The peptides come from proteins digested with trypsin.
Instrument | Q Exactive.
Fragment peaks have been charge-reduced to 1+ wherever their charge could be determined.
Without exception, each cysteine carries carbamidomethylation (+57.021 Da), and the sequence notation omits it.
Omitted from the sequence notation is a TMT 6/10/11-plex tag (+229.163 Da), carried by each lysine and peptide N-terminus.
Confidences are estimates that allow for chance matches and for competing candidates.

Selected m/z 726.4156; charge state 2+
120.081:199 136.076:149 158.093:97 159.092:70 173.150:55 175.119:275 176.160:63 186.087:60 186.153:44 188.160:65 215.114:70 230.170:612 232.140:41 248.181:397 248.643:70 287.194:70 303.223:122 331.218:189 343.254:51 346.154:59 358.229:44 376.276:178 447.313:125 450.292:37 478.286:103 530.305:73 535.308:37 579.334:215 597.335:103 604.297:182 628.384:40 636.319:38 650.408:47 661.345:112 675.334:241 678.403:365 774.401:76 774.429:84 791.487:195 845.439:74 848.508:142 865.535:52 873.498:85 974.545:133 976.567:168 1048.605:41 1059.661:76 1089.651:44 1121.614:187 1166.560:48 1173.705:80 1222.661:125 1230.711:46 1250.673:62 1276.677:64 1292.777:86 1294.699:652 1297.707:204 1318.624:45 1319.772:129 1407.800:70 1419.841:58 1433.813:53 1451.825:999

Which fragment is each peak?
[(1451.825, "parent"), (230.170, "tag ion"), (678.403, "y6"), (175.119, "y1"), (579.334, "y5"), (120.081, "immonium F"), (791.487, "y7"), (1121.614, "b8"), (136.076, "immonium Y"), (974.545, "b7"), (661.345, "b4"), (478.286, "y4"), (158.093, "y1-NH3"), (873.498, "b6"), (774.429, "b5"), (215.114, "y2-NH3"), (287.194, "b1"), (232.140, "y2")]

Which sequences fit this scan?
GYPNLVTFVGR
Certainty: 99%

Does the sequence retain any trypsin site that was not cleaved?
Zero missed sites.

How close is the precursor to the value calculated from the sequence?
Theoretical m/z 726.4140; mass error +2.1 ppm.

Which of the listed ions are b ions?
b1, b4, b5, b6, b7 and b8.

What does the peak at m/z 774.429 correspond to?
The peak at m/z 774.429 belongs to b5, i.e. the first 5 residues (GYPNL), charge 1+.